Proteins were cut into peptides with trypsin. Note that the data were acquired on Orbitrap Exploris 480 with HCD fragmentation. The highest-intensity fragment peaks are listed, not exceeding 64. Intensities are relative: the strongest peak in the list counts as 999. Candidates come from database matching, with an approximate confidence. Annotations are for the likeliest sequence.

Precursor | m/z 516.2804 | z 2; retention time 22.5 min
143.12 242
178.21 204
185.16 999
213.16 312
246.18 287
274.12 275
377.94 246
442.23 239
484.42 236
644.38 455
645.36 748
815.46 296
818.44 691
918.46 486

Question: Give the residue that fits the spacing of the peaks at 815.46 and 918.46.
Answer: Gap 103.00: cysteine (C), residue mass 103.01.

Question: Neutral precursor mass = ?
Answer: A neutral mass of 1030.546 Da follows from (m/z − 1.00728) × 2.

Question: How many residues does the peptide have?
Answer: Length: 11 residues.

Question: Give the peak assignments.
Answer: 246.18 = y2 | 645.36 = y7 | 815.46 = y9 | 918.46 = y10 | 274.12 = b3

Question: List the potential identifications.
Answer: ICGIGGGLDVK
Probability correct: 0.99